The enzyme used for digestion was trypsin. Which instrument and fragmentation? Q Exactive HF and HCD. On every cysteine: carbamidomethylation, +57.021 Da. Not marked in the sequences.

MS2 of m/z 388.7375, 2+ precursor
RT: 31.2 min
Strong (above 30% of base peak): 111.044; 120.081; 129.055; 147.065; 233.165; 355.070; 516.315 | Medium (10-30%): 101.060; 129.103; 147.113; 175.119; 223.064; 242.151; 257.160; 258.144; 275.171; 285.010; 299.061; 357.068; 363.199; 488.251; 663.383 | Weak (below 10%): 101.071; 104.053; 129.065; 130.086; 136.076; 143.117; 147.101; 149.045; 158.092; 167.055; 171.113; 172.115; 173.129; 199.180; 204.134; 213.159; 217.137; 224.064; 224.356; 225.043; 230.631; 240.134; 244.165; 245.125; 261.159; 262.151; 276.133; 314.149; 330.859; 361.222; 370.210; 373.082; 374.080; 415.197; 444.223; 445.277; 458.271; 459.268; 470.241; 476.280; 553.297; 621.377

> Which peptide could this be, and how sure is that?
LFAGIQK
Confidence in the match: almost certain, 98%

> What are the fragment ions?
immonium Q 101.07; immonium F 120.08; y1-H2O 129.10; y1-NH3 130.09; y1 147.11; a2 233.17; internal AGI 242.15; y2-H2O 257.16; y2-NH3 258.14; b2 261.16; y2 275.17; internal FAG 276.13; internal AGIQ 370.21; y4 445.28; y5 516.32; y6 663.38

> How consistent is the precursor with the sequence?
A theoretical m/z of 388.7369 puts the error at +1.6 ppm.

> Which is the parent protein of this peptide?
Cytoplasmic dynein 2 heavy chain 1 (DHC1B, Q9SMH5), residues 1520 to 1526 (not unique: other genes encoding it, 1).